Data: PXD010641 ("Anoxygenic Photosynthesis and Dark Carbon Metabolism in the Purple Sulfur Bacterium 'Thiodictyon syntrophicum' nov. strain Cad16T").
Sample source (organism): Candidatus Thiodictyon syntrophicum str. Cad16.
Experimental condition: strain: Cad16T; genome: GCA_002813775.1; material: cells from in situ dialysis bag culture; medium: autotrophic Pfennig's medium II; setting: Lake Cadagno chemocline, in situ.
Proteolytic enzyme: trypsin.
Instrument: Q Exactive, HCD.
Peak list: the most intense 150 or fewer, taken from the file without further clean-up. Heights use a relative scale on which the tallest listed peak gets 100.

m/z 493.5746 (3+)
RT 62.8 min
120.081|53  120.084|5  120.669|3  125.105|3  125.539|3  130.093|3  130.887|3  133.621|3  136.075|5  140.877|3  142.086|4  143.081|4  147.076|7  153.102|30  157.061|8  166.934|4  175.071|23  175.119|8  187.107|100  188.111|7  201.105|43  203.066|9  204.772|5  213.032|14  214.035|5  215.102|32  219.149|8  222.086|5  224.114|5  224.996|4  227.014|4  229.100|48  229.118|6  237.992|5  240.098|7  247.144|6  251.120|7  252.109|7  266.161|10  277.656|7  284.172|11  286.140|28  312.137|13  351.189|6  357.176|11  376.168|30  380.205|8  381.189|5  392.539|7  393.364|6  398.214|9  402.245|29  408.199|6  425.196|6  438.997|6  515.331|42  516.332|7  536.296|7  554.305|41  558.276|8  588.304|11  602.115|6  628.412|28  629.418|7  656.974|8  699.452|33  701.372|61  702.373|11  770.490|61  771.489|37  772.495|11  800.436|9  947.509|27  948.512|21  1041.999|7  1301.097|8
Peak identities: 284.17 = y2 +HK, 398.21 = y3 +N, 554.31 = y5 +GV, 277.66 = y5++, 701.37 = y6 +F, 351.19 = y6++, 800.44 = y7 +V, 947.51 = y8 +F, 588.30 = y10++ +PM, 392.54 = y10+++, 203.07 = b2 +DS, 266.16 = y2-H2O, 380.21 = y3-H2O, 381.19 = y3-NH3, 175.07 = a2, 286.14 = int(STP), 376.17 = int(PMF), 408.20 = int(GVNH), 120.08 = imm F, 702.37 = y6 M+1, 948.51 = y8 M+1
Putative peptide: DSTPMFVFGVNHK, confident, 99%
Molecular formula: C67H99N17O19S
Monoisotopic mass: 1477.7024 Da
Precursor mass error: -0.3 ppm
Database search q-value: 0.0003
Residues the ladder does not order: D1-S2, P4-M5, G9-V10, H12-K13